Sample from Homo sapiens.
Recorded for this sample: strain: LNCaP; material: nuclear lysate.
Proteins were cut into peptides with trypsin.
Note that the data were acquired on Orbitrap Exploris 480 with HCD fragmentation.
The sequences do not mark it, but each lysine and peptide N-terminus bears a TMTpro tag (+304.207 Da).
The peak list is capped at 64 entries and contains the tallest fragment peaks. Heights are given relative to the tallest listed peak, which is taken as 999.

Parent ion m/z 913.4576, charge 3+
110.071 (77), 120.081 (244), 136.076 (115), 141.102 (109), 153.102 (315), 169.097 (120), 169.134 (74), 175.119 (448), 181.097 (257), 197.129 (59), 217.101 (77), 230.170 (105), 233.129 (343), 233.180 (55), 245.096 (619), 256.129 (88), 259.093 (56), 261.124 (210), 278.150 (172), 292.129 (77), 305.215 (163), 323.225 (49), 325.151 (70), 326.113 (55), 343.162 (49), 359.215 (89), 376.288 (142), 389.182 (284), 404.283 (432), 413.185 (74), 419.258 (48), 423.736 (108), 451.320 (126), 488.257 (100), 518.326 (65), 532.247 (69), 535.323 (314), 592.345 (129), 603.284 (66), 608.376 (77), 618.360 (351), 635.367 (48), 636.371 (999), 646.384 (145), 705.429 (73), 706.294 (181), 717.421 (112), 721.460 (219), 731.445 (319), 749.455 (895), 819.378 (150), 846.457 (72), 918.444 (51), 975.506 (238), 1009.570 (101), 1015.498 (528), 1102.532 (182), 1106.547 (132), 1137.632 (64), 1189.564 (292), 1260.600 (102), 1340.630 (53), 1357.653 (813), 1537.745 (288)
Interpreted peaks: Y immonium 136.076 | PA-CO internal 141.102 | PA internal 169.097 | PV-CO internal 169.134 | y1 175.119 | PV internal 197.129 | IC internal 217.101 | PY-CO internal 233.129 | PM[Oxidation] internal 245.096 | PAS internal 256.129 | PY internal 261.124 | YQ internal 292.129 | cleaved tag 305.215 | PASS internal 343.162 | a1 376.288 | PYQ internal 389.182 | b1 404.283 | PM[Oxidation]PA internal 413.185 | y5 532.247 | b2 535.323 | y6 603.284 | a3 608.376 | b3-H2O 618.360 | b3 636.371 | y7 706.294 | a4 721.460 | b4-H2O 731.445 | b4 749.455 | y8 819.378 | y9 918.444 | b6 1009.570 | y10 1015.498 | y11 1102.532 | b7 1137.632 | y12 1189.564 | y13 1260.600 | y14-NH3 1340.630 | y14 1357.653 | y16-CH4SO 1537.745
Sequences that fit: {"VMTIPYQPM[Oxidation]PASSPVICAGGQDR": 0.99}
Modifications: oxidation on M9; Chemical formula: C112[13C]7H193N29[15N]2O36S3; Precursor mass error: -1.9 ppm; Share of listed intensity explained: 77%; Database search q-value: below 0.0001; Taxon: Homo sapiens